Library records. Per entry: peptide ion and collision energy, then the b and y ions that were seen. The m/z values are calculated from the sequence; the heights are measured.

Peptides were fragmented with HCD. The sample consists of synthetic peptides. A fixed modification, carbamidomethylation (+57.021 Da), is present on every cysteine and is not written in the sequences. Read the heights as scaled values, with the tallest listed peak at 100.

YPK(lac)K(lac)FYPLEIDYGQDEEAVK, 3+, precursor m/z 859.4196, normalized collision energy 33
#1 147.113|28 "y1"
#2 246.181|7 "y2"
#3 317.218|11 "y3"
#4 404.716|5 "b5(2+)"
#5 446.261|13 "y4"
#6 461.239|9 "b3"
#7 486.247|12 "b6(2+)"
#8 534.774|23 "b7(2+)"
#9 575.304|25 "y5"
#10 661.356|28 "b4"
#11 690.330|22 "y6"
#12 808.424|66 "b5"
#13 818.389|10 "y7"
#14 875.411|76 "y8"
#15 971.487|100 "b6"
#16 1038.474|41 "y9"
#17 1153.501|55 "y10"
#18 1181.624|22 "b8"
#19 1266.585|15 "y11"
#20 1310.667|25 "b9"
#21 1395.627|7 "y12"
#22 1538.778|6 "b11"

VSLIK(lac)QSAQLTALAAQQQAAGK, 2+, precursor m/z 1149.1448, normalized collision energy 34
#1 147.113|34 "y1"
#2 187.108|38 "b2"
#3 204.134|34 "y2"
#4 275.171|58 "y3"
#5 300.192|86 "b3"
#6 346.208|63 "y4"
#7 413.276|35 "b4"
#8 474.267|42 "y5"
#9 602.326|53 "y6"
#10 613.392|26 "b5"
#11 730.384|53 "y7"
#12 801.421|80 "y8"
#13 872.458|97 "y9"
#14 985.543|49 "y10"
#15 1056.580|66 "y11"
#16 1157.627|100 "y12"
#17 1270.711|47 "y13"
#18 1398.770|22 "y14"
#19 1469.807|29 "y15"
#20 1556.839|38 "y16"

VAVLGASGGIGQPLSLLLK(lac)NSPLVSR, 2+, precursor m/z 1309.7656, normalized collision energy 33
#1 171.113|17 "b2"
#2 175.119|8 "y1"
#3 262.151|21 "y2"
#4 270.181|27 "b3"
#5 361.219|6 "y3"
#6 383.265|3 "b4"
#7 440.287|6 "b5"
#8 474.303|2 "y4"
#9 511.324|7 "b6"
#10 571.356|26 "y5"
#11 598.356|4 "b7"
#12 655.377|7 "b8"
#13 658.388|19 "y6"
#14 712.399|18 "b9"
#15 772.431|32 "y7"
#16 804.988|1 "y14(2+)"
#17 825.483|8 "b10"
#18 882.504|5 "b11"
#19 972.547|35 "y8"
#20 1010.563|5 "b12"
#21 1085.631|27 "y9"
#22 1198.715|25 "y10"
#23 1311.799|13 "y11"
#24 1398.832|26 "y12"
#25 1511.916|4 "y13"
#26 1533.900|1 "b17"
#27 1608.968|100 "y14"
#28 1737.027|8 "y15"
#29 1794.048|38 "y16"
#30 1907.132|5 "y17"
#31 1964.154|5 "y18"

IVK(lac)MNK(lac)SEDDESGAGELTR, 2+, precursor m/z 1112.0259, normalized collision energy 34
#1 175.119|25 "y1"
#2 213.160|10 "b2"
#3 276.167|13 "y2"
#4 389.251|21 "y3"
#5 413.276|80 "b3"
#6 518.293|9 "y4"
#7 575.315|41 "y5"
#8 703.373|26 "y7"
#9 790.405|31 "y8"
#10 919.448|37 "y9"
#11 1034.475|43 "y10"
#12 1149.502|37 "y11"
#13 1278.544|31 "y12"
#14 1365.576|100 "y13"
#15 1565.693|32 "y14"
#16 1679.735|23 "y15"
#17 1810.776|22 "y16"

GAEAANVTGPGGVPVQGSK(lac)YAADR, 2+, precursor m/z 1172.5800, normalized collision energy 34
#1 129.066|8 "b2"
#2 175.119|26 "y1"
#3 329.146|10 "b4"
#4 400.183|9 "b5"
#5 613.294|17 "b7"
#6 939.453|20 "y8"
#7 1067.512|15 "y9"
#8 1263.633|100 "y11"
#9 1419.723|11 "y13"
#10 1573.797|29 "y15"
#11 1630.818|41 "y16"
#12 1731.866|37 "y17"

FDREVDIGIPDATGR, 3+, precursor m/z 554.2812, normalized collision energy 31
#1 175.119|10 "y1"
#2 202.616|1 "y4(2+)"
#3 210.106|1 "b3(2+)"
#4 232.140|2 "y2"
#5 263.103|1 "b2"
#6 308.656|64 "y6(2+)"
#7 333.188|4 "y3"
#8 365.198|1 "y7(2+)"
#9 381.674|1 "b6(2+)"
#10 404.225|35 "y4"
#11 419.204|2 "b3"
#12 438.217|1 "b7(2+)"
#13 450.251|1 "y9(2+)"
#14 466.727|1 "b8(2+)"
#15 519.252|30 "y5"
#16 523.269|1 "b9(2+)"
#17 548.246|1 "b4"
#18 616.305|100 "y6"
#19 629.309|1 "b11(2+)"
#20 647.315|2 "b5"
#21 762.342|17 "b6"
#22 786.410|4 "y8"
#23 875.426|4 "b7"
#24 899.495|1 "y9"
#25 932.447|54 "b8"
#26 1014.521|1 "y10"
#27 1045.531|15 "b9"
#28 1328.648|1 "b12"

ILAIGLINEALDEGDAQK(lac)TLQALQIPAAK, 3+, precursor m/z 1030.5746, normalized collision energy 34
#1 147.113|17 "y1"
#2 218.150|29 "y2"
#3 227.175|15 "b2"
#4 289.187|11 "y3"
#5 386.240|100 "y4"
#6 468.318|27 "b5"
#7 499.324|12 "y5"
#8 581.402|12 "b6"

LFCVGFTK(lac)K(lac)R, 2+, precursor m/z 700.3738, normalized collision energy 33
#1 175.119|11 "y1"
#2 261.160|15 "b2"
#3 375.235|4 "y2"
#4 412.237|1 "y5(2+)"
#5 490.282|1 "y7(2+)"
#6 575.351|7 "y3"
#7 676.399|18 "y4"
#8 823.467|17 "y5"
#9 880.489|100 "y6"
#10 979.557|44 "y7"

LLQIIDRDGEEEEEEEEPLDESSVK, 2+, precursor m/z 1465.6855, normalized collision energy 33
#1 333.213|21 "y3"
#2 355.234|24 "b3"
#3 420.245|38 "y4"
#4 549.288|60 "y5"
#5 664.315|30 "y6"
#6 874.452|100 "y8"
#7 967.557|45 "b8"
#8 1117.975|24 "y19(2+)"
#9 1282.664|16 "b11"
#10 1540.749|19 "b13"
#11 1669.792|20 "b14"

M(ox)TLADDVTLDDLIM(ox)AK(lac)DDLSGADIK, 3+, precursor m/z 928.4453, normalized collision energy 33
#1 147.113|31 "y1"
#2 249.090|67 "b2"
#3 260.197|54 "y2"
#4 362.174|36 "b3"
#5 375.224|30 "y3"
#6 433.212|14 "b4"
#7 446.261|12 "y4"
#8 503.282|53 "y5"
#9 548.238|13 "b5"
#10 567.288|5 "y10(2+)"
#11 590.314|66 "y6"
#12 602.806|4 "y11(2+)"
#13 663.265|21 "b6"
#14 676.324|10 "y12(2+)"
#15 703.398|35 "y7"
#16 762.334|48 "b7"
#17 818.425|39 "y8"
#18 863.382|24 "b8"
#19 933.452|100 "y9"
#20 976.466|7 "b9"
#21 1091.493|7 "b10"
#22 1133.568|78 "y10"
#23 1204.606|85 "y11"
#24 1206.519|48 "b11"
#25 1319.604|17 "b12"
#26 1351.641|63 "y12"
#27 1464.725|17 "y13"
#28 1807.863|5 "y16"

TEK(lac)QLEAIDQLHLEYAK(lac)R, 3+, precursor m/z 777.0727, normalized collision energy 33
#1 175.119|22 "y1"
#2 231.098|20 "b2"
#3 375.235|7 "y2"
#4 426.235|1 "y6(2+)"
#5 431.214|42 "b3"
#6 446.272|14 "y3"
#7 494.764|21 "y7(2+)"
#8 551.306|5 "y8(2+)"
#9 559.272|7 "b4"
#10 609.336|34 "y4"
#11 615.336|9 "y9(2+)"
#12 671.348|3 "b11(2+)"
#13 672.356|5 "b5"
#14 672.849|23 "y10(2+)"
#15 729.391|21 "y11(2+)"
#16 738.378|52 "y5"
#17 764.910|35 "y12(2+)"
#18 801.399|1 "b6"
#19 829.431|41 "y13(2+)"
#20 851.462|66 "y6"
#21 872.436|3 "b7"
#22 885.973|49 "y14(2+)"
#23 950.002|13 "y15(2+)"
#24 985.520|1 "b8"
#25 988.521|100 "y7"
#26 1050.060|10 "y16(2+)"
#27 1101.605|32 "y8"
#28 1229.664|21 "y9"
#29 1344.691|42 "y10"
#30 1457.775|12 "y11"
#31 1528.812|10 "y12"
#32 1657.854|7 "y13"
#33 1770.938|3 "y14"

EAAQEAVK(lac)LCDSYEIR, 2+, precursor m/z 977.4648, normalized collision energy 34
#1 175.119|76 "y1"
#2 201.087|100 "b2"
#3 272.124|60 "b3"
#4 288.203|89 "y2"
#5 400.183|91 "b4"
#6 417.246|56 "y3"
#7 529.225|57 "b5"
#8 600.262|59 "b6"
#9 699.331|18 "b7"
#10 899.447|16 "b8"
#11 912.943|7 "y15(2+)"
#12 1012.531|8 "b9"